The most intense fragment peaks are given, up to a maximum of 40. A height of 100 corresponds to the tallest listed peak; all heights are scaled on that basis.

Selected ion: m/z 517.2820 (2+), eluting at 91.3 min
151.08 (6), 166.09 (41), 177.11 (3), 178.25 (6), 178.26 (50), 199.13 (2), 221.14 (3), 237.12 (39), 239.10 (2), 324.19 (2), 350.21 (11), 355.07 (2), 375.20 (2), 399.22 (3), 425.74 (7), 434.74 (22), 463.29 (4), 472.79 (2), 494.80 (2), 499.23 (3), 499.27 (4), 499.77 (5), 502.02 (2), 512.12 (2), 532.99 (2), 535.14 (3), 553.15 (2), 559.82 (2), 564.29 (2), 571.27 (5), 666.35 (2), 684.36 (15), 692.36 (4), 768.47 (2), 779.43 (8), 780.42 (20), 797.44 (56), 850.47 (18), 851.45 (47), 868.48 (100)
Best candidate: EVLDNLLAF
Conf.: 99%
Could also be: none found
Mods: none; Calculated monoisotopic mass: 1032.5492 Da; Bonds covered: 5 of 8; Residues the ladder does not order: E1-L3, D4-N5
Fragment annotation:
151.08 6 ?
166.09 41 y1
177.11 3 ?
178.25 6 ?
178.26 50 ?
199.13 2 ?
221.14 3 ?
237.12 39 y2
239.10 2 ?
324.19 2 b3-H2O
350.21 11 y3
355.07 2 ?
375.20 2 ?
399.22 3 ?
425.74 7 ?
434.74 22 ?
463.29 4 y4
472.79 2 ?
494.80 2 ?
499.23 3 ?
499.27 4 ?
499.77 5 ?
502.02 2 ?
512.12 2 ?
532.99 2 ?
535.14 3 ?
553.15 2 ?
559.82 2 ?
564.29 2 ?
571.27 5 b5
666.35 2 b6-H2O
684.36 15 b6
692.36 4 y6
768.47 2 ?
779.43 8 b7-H2O
780.42 20 b7-NH3
797.44 56 b7
850.47 18 b8-H2O
851.45 47 b8-NH3
868.48 100 b8

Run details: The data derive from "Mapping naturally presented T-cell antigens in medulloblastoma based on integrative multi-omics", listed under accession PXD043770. Source organism: Homo sapiens. Conditions of this sample: material: brain tumor tissue; clinical group: medulloblastoma; extract: HLA class I immunoprecipitation (W6/32). The peptides were analyzed without enzymatic digestion. Spectra from Orbitrap Fusion Lumos, fragmentation method CID.